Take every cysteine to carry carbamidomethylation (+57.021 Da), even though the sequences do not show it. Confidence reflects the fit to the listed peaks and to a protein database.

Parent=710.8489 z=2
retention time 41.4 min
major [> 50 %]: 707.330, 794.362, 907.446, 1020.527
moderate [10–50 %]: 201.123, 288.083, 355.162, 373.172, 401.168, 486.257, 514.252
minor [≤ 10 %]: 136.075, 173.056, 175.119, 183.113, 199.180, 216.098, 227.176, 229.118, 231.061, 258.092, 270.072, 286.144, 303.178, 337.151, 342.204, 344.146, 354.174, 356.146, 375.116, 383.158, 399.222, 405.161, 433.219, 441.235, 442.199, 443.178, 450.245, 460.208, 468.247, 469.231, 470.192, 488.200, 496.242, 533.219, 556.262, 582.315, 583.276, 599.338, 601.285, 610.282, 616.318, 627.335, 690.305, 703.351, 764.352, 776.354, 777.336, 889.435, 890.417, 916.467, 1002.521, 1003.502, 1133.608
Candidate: GDDILLSPCFQR (prob. 0.99)
Monoisotopic mass: 1419.6816 Da
Error: +1.1 ppm
Protein match: L-gulonolactone oxidase (Gulo, P58710)
Location: 346-357
Organism: Mus musculus
Precursor neutral mass: 1419.683 Da
Ions assigned:
y6: 794.362
y7: 907.446
y8: 1020.527
y5: 707.330
b3: 288.083
b4: 401.168
a4: 373.172
a5: 486.257
b5: 514.252
int(LS): 201.123
y5-NH3: 690.305
b2: 173.056
y1: 175.119
int(IL): 227.176
int(IL-CO): 199.180
y6-NH3: 777.336
int(DI): 229.118
int(DIL): 342.204
y7-H2O: 889.435
b4-H2O: 383.158
y3: 450.245
a6: 599.338
b5-H2O: 496.242
int(LS-H2O): 183.113
int(PC): 258.092
b3-H2O: 270.072
y8-H2O: 1002.521
y7-NH3: 890.417
y9: 1133.608
y4: 610.282
int(PCFQ): 533.219
y2: 303.178
y10-NH3++: 616.318
int(PCF): 405.161
y8-NH3: 1003.502
y3-NH3: 433.219
y6-H2O: 776.354
int(DDI): 344.146
int(DD): 231.061
b6: 627.335

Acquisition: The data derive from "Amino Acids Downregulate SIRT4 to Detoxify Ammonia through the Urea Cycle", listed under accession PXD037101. Species of origin: Mus musculus. Sample details: material: liver; extract: carbamyl-lysine peptide immunoenrichment. Proteolytic enzyme: trypsin. Run on Orbitrap Fusion Lumos, fragmented with HCD.